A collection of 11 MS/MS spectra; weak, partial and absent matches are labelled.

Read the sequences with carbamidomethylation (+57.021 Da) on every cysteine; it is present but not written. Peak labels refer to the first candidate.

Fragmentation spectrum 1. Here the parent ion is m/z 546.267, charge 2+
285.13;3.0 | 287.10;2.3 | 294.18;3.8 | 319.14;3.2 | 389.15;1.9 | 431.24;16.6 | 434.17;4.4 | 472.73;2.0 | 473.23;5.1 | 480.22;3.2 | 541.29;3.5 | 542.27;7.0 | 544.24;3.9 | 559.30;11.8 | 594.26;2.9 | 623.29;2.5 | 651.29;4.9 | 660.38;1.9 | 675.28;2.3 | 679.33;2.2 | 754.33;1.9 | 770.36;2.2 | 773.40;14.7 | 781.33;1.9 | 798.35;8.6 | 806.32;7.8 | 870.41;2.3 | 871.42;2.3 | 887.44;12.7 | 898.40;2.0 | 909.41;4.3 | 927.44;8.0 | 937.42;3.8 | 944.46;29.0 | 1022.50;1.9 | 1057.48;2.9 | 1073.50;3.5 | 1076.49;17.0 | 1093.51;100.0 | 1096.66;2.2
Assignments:
431.24  y3 +HFK
559.30  y4 +Q
773.40  y6 +DV
887.44  y7 +N
944.46  y8 +G
472.73  y8++
319.14  b3 +FGN
434.17  b4 +D
798.35  b7 +VQH
541.29  y4-H2O
542.27  y4-NH3
870.41  y7-NH3
927.44  y8-NH3
781.33  b7-NH3
770.36  a7
287.10  internal-GND
480.22  internal-DVQH
Proposed peptide: FGNDVQHFK (secure, 99%)
PTMs: none | Chemical formula: C50H70N14O14 | Bonds covered: 7 of 8 | Protein match: Growth factor receptor-bound protein 2 (GRB2, P62993)

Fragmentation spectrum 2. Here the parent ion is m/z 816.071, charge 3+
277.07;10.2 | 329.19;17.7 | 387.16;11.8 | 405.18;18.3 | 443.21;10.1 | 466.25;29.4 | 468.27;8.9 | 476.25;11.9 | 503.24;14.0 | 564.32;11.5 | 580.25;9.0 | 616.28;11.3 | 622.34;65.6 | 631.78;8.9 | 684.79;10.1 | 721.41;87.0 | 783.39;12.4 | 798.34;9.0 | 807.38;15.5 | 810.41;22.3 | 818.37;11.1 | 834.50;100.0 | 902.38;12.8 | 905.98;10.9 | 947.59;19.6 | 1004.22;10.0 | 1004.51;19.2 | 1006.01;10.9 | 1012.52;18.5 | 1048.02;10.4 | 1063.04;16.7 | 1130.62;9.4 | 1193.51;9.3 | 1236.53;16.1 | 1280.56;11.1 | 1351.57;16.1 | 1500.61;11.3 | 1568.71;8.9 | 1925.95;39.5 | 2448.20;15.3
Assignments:
466.25  y4
622.34  y6 +GV
721.41  y7 +V
834.50  y8 +L
947.59  y9 +L
1012.52  y19++
1063.04  y20++ +T
684.79  b13++
405.18  b4-H2O
1236.53  b12-H2O
1351.57  b13-NH3
Proposed peptide: SSFTVDCSKAGNNMLLVGVHGPR (probable, 90%)
PTMs: only the fixed ones | Chemical formula: C103H168N32O33S2 | Bonds covered: 8 of 22 | Protein match: Filamin-A (FLNA, P21333)

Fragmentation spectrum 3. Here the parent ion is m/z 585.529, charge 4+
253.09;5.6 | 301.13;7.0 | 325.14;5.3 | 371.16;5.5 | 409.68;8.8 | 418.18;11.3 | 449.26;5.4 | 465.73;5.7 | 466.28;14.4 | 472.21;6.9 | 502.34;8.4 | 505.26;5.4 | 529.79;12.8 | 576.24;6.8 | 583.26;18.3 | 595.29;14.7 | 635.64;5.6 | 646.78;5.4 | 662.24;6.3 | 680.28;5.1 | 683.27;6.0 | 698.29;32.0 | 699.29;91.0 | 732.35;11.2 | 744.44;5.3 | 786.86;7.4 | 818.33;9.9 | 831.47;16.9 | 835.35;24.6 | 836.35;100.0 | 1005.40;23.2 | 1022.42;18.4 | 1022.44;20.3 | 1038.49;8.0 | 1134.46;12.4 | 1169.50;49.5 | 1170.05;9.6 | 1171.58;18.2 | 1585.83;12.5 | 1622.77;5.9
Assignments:
595.29  y5
732.35  y6 +H
786.86  y13++
465.73  b8++
646.78  y11-H2O++
1170.05  p++
Proposed peptide: HQPAPVHYVSFQSEHSAFDR (uncertain, 60%); alternatively something unlisted (uncertain, 40%)

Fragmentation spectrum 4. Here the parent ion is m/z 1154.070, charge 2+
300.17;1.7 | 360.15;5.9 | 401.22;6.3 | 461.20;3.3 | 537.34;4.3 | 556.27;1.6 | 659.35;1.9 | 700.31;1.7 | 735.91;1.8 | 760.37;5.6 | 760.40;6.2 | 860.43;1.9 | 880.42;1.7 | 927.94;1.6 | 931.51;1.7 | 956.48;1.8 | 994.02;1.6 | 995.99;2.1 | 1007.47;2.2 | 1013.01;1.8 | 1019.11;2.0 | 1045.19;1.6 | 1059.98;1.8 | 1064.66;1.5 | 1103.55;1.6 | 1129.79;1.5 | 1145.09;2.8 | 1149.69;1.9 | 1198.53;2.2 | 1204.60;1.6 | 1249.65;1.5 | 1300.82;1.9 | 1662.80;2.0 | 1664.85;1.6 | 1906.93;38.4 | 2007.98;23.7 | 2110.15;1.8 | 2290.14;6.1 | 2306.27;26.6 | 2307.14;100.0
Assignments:
659.35  y5
760.40  y6 +T
1662.80  y14
1906.93  y16 +PF
2007.98  y17 +T
300.17  b2 +WL
401.22  b3 +T
760.37  b6 +PFD
956.48  b8 +PV
1103.55  b9 +F
1204.60  b10 +T
995.99  y17-NH3++
2307.14  p
360.15  internal-PFD
461.20  internal-TPFD
Proposed peptide: WLTPFDPVFTEVDTFHLDK (secure, 99%)
PTMs: none | Chemical formula: C111H155N23O31 | Bonds covered: 9 of 18 | Protein match: Protein Z-dependent protease inhibitor (SERPINA10, Q9UK55)

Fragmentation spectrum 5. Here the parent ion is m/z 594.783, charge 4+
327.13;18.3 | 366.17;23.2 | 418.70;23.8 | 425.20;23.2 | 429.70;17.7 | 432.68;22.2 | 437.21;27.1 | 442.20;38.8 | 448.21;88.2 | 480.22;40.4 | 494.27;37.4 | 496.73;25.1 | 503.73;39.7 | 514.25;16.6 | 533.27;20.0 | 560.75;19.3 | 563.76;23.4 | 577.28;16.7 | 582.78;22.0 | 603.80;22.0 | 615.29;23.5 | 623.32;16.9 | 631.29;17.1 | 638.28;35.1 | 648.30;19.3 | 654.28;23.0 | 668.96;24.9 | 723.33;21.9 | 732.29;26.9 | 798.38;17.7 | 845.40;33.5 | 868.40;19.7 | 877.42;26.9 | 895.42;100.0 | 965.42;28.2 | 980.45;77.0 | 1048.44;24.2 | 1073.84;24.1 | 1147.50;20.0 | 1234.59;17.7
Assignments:
798.38  y7
895.42  y8 +P
448.21  y8++
877.42  y16++
494.27  b4
623.32  b5 +E
980.45  b8 +NEN
723.33  y6-H2O
503.73  y9-H2O++
868.40  y16-H2O++
1234.59  b11-NH3
Proposed peptide: EKVHENENIGTTEPGEHQEAK (probable, 90%)
PTMs: none | Chemical formula: C98H154N30O39 | Bonds covered: 5 of 20 | Protein match: SPARC-like protein 1 (SPARCL1, Q14515)

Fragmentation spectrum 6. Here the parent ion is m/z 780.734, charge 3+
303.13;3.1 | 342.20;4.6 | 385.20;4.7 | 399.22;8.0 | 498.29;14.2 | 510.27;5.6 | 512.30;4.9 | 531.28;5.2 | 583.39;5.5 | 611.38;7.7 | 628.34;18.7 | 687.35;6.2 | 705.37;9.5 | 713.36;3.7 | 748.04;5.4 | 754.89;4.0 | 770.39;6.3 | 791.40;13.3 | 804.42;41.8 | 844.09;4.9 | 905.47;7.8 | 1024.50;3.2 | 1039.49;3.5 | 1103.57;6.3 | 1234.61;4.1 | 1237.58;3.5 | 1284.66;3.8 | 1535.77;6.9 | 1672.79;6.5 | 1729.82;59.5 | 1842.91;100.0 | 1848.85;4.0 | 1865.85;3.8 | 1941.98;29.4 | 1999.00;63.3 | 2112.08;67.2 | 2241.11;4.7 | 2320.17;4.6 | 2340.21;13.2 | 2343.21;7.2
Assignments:
804.42  y8
1103.57  y11 +EGL
1234.61  y12 +M
1672.79  y16
1729.82  y17 +G
1842.91  y18 +I
1941.98  y19 +V
1999.00  y20 +G
2112.08  y21 +L
2241.11  y22 +E
342.20  b3 +VEL
399.22  b4 +G
498.29  b5 +V
611.38  b6 +I
770.39  y15-H2O++
583.39  a6
Proposed peptide: VELGVIGDSVHMEGLPGSSTSIR (probable, 90%)
PTMs: none | Chemical formula: C99H166N28O35S | Bonds covered: 10 of 22 | Protein match: Synemin (SYNM, O15061)

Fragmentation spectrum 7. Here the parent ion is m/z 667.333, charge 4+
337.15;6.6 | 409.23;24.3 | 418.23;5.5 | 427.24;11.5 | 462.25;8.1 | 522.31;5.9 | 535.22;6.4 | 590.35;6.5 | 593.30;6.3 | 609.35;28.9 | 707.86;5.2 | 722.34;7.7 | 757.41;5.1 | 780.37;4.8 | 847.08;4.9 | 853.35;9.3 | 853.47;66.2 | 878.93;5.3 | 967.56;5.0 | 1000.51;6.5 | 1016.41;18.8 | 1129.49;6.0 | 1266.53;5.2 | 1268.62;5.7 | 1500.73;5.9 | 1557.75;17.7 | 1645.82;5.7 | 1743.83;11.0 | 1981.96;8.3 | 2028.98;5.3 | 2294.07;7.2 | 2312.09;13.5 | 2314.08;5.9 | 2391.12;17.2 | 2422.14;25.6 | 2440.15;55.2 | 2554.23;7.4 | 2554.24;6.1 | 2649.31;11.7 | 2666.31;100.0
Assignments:
590.35  y5
1000.51  y9
593.30  y11++ +GQ
1500.73  y14 +SLD
1557.75  y15 +G
1743.83  y16 +W
722.34  y19+++ +HFH
2312.09  y20 +F
2440.15  y21 +Q
462.25  b7++
2294.07  y20-H2O
2422.14  y21-H2O
1268.62  y22-NH3++
2666.31  p
Proposed peptide: LIQFHFHWGSLDGQGSEHTVDKK (probable, 90%)
PTMs: none | Chemical formula: C121H176N34O35 | Bonds covered: 9 of 22 | Protein match: Carbonic anhydrase 2 (CA2, P00918)

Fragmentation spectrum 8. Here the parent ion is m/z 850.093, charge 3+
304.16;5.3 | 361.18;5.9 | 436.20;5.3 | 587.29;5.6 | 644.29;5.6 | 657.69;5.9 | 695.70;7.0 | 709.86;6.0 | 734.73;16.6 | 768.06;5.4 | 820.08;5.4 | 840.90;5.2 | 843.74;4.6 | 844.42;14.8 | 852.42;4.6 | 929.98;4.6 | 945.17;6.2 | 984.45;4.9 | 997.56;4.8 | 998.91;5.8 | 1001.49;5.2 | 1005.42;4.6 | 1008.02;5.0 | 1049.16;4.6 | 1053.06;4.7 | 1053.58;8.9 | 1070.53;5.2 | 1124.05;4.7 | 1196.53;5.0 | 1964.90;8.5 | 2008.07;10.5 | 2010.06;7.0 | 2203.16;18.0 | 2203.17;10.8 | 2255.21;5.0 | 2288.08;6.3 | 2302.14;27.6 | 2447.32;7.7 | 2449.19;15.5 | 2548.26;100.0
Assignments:
997.56  y9
2302.14  y20
2449.19  y21 +F
304.16  b3 +VFG
1964.90  b17
844.42  p-NH3+++
2548.26  p
Proposed peptide: VFGCDLQEHLQHSGQEVPQVLK (uncertain, 60%); alternatively something unlisted (uncertain, 40%)

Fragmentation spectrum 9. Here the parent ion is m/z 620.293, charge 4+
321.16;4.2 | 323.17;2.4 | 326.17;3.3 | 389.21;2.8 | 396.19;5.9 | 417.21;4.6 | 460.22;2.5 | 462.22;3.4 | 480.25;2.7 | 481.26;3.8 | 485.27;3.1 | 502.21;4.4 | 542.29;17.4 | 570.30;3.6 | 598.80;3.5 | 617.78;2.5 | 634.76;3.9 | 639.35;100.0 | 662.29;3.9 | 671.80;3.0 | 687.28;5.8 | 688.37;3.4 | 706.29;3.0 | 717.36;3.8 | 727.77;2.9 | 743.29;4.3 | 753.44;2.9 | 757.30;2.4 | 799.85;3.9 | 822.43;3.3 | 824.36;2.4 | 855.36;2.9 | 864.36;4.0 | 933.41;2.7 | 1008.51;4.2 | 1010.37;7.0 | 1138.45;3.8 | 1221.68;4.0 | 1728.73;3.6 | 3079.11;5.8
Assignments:
485.27  y5
542.29  y6 +G
639.35  y7 +P
687.28  b6
1010.37  b8 +CY
1138.45  b9 +K
855.36  b14-NH3++
396.19  internal-PGPSG
460.22  internal-VSCL
Proposed peptide: HEAYGECYKVSCLEIPGPSGPK (probable, 90%)
PTMs: only the fixed ones | Chemical formula: C108H164N28O35S2 | Bonds covered: 6 of 21 | Protein match: Collagen alpha-2(VI) chain (COL6A2, P12110)

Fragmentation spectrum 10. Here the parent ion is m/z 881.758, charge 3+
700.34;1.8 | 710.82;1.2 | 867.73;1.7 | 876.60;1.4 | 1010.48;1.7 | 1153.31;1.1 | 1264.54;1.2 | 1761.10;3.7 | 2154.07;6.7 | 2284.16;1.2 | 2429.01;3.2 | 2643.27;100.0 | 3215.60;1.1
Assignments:
1010.48  y8
710.82  y11++ +LCH
2154.07  y18
700.34  b6
2643.27  p
Proposed peptide: SNCKPIPANLQLCHGIEYQNMR (uncertain, 60%); alternatively something unlisted (uncertain, 40%)

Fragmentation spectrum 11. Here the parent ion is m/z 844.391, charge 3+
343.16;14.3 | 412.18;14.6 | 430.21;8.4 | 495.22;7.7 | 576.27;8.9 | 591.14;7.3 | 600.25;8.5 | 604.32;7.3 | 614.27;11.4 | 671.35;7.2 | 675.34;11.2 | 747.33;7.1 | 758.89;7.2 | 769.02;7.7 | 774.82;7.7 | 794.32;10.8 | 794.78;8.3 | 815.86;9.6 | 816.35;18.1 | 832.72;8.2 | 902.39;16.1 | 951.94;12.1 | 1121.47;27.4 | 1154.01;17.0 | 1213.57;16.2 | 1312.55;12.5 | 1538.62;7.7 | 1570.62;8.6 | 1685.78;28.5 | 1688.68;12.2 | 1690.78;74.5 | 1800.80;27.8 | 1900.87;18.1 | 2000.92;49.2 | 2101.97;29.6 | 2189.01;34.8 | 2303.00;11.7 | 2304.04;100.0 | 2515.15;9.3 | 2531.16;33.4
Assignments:
614.27  y5
902.39  y7 +CK
747.33  y12++
815.86  y13++ +H
1800.80  y15 +AV
2000.92  y17 +TV
2101.97  y18 +T
2189.01  y19 +S
2304.04  y20 +D
343.16  b3 +NLD
412.18  b4-H2O
1900.87  b17-NH3
2531.16  p
Proposed peptide: NLDSTTVAVHGEEIYCKSCYGK (probable, 90%)
PTMs: only the fixed ones | Chemical formula: C107H167N29O38S2 | Bonds covered: 9 of 21 | Protein match: Cysteine and glycine-rich protein 1 (CSRP1, P21291)

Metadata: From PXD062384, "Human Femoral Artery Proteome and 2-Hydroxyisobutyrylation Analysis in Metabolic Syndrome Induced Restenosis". Sample origin: Homo sapiens. Digestion enzyme: trypsin. Data were collected on timsTOF Pro. The peak lists were processed by MaxQuant, which moves fragments of known charge to their 1+ m/z.